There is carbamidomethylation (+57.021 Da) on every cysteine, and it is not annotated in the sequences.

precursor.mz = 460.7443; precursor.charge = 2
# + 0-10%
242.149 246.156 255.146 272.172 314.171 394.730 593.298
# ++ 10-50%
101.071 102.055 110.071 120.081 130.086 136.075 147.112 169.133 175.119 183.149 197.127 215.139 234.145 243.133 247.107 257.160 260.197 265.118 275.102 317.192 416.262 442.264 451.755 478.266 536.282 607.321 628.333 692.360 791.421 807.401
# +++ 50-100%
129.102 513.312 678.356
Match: LEAAYTPR
ID confidence: high
Elemental formula: C41H65N11O13
Precursor mass error: -2.5 ppm
Backbone bonds with an ion: 6 of 7
Observed mass: 919.474 Da
Explained peaks: 102.06 is imm. E | 136.08 is imm. Y | 175.12 is y1 | 215.14 is a2 | 243.13 is b2 | 255.15 is y2-NH3 | 272.17 is y2 | 314.17 is b3 | 536.28 is y4 | 607.32 is y5 | 678.36 is y6 | 807.40 is y7

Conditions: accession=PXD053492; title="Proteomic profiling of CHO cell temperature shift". This sample is of Cricetulus griseus origin. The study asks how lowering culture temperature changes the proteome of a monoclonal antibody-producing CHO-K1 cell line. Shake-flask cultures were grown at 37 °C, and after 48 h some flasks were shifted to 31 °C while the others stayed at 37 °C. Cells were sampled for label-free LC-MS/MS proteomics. Conditions of this sample: strain: CHO-K1 (monoclonal antibody producing); material: cells; medium: SFM-II; treatment: 37 °C (no shift). Digestion: trypsin. Spectra from Orbitrap Eclipse, fragmentation method HCD.